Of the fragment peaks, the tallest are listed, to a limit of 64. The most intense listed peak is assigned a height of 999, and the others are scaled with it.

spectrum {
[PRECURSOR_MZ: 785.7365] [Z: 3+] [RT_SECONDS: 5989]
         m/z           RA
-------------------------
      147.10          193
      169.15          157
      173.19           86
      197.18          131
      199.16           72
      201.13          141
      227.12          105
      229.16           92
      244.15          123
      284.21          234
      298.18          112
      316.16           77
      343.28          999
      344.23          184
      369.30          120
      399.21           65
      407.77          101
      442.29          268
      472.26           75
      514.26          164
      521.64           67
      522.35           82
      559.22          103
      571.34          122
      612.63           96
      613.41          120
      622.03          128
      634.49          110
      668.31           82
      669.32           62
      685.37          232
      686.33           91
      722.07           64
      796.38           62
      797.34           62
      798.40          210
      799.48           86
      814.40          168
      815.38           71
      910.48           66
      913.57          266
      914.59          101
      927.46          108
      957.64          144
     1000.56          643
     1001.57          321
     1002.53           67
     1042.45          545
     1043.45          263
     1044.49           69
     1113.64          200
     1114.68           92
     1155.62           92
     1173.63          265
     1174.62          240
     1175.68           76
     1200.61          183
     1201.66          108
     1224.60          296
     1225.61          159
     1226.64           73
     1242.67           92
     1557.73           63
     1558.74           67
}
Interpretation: not identified
Measured neutral mass: 2354.188 Da

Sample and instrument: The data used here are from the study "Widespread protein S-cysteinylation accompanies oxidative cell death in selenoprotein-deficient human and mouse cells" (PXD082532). Species in the dataset: Homo sapiens and Mus musculus. Recorded for this sample: extract: in-gel tryptic digest. For digestion, trypsin was used. Note that the data were acquired on Orbitrap Fusion Lumos with HCD fragmentation. Fragment tolerance: 0.5 m/z.